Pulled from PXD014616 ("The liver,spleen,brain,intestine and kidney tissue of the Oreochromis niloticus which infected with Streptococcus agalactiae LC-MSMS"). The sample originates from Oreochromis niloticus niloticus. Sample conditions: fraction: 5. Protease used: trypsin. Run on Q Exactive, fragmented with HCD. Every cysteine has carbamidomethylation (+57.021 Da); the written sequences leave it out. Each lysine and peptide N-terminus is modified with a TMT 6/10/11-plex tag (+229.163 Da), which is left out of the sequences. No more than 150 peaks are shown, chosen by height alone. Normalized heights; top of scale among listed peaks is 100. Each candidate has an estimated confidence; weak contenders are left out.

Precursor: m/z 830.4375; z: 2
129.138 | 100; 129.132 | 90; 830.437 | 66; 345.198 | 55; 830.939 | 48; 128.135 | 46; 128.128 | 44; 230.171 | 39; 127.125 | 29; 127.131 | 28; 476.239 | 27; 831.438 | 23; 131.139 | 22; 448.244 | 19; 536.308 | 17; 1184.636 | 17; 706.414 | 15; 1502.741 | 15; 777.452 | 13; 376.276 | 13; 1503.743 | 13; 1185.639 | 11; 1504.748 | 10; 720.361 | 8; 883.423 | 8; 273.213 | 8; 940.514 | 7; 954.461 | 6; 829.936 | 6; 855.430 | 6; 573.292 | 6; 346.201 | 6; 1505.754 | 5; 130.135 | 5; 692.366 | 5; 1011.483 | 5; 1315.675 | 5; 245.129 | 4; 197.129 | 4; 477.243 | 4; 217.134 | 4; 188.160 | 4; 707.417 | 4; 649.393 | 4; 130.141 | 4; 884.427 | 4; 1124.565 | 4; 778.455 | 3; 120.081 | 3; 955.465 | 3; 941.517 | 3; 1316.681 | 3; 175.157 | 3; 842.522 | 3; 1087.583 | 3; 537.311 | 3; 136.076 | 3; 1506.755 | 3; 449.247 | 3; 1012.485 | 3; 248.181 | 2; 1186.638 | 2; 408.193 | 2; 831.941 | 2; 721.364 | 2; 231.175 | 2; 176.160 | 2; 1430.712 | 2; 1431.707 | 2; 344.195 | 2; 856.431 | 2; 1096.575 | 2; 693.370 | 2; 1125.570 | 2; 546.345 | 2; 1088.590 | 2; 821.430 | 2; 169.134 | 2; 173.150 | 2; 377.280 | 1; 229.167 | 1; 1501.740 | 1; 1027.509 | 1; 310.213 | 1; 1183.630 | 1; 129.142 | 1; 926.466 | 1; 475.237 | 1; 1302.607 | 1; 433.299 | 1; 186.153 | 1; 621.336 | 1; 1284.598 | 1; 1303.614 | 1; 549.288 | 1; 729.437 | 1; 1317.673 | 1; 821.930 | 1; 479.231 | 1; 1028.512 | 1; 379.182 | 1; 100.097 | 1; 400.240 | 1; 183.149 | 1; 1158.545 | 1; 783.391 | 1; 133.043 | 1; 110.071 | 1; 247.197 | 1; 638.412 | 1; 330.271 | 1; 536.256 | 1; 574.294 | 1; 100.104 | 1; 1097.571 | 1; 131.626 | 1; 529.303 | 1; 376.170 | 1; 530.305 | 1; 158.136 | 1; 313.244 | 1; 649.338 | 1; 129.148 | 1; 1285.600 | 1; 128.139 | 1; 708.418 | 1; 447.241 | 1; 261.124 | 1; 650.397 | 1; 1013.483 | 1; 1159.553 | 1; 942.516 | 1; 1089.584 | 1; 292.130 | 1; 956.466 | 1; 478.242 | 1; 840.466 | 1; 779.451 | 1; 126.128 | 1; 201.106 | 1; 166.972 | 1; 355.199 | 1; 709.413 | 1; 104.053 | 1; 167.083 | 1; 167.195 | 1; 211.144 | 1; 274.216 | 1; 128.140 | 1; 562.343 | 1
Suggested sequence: DMPFYAGLCK (prob. 99%)
Mods: only the fixed ones
Molecular formula: C70[13C]8H120N14[15N]2O19S2
Mass error: +2.3 ppm
Bond coverage: 9 of 9
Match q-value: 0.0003
Observed mass: 1658.860 Da
Residues the ladder does not order: none
Matched peaks:
imm. M 104.05
imm. F 120.08
reporter ion 126.13
reporter ion 127.13
reporter ion 127.13
reporter ion 128.13
reporter ion 128.14
reporter ion 128.14
reporter ion 128.14
reporter ion 129.13
reporter ion 129.14
reporter ion 129.14
reporter ion 130.14
reporter ion 130.14
reporter ion 131.14
imm. C(cam) 133.04
imm. Y 136.08
int PF-CO 217.13
intact tag 230.17
intact tag M+1 231.18
int PF 245.13
int YAG 292.13
b1 345.20
b1 M+1 346.20
int MPF 376.17
y1 376.28
y1 M+1 377.28
int PFY 408.19
a2 448.24
a2 M+1 449.25
b2 476.24
b2 M+1 477.24
int PFYA 479.23
y2 536.31
y2 M+1 537.31
b3 573.29
b3 M+1 574.29
int PFYAGL 649.34
y3 649.39
y3 M+1 650.40
a4 692.37
a4 M+1 693.37
y4 706.41
y4 M+1 707.42
y4 M+2 708.42
b4 720.36
b4 M+1 721.36
y5 777.45
y5 M+1 778.46
parent-H2O++ 821.43
parent-H2O++ M+1 821.93
parent++ 830.44
parent++ M+1 830.94
parent++ M+2 831.44
parent++ M+3 831.94
a5 855.43
a5 M+1 856.43
b5 883.42
b5 M+1 884.43
a6 926.47
y6 940.51
y6 M+1 941.52
y6 M+2 942.52
b6 954.46
b6 M+1 955.47
b6 M+2 956.47
b7 1011.48
b7 M+1 1012.49
b7 M+2 1013.48
y7 1087.58
y7 M+1 1088.59
y7 M+2 1089.58
a8 1096.58
a8 M+1 1097.57
b8 1124.57
b8 M+1 1125.57
y8 1184.64
y8 M+1 1185.64
y8 M+2 1186.64
b9 1284.60
b9 M+1 1285.60
y9 1315.68
y9 M+1 1316.68
y9 M+2 1317.67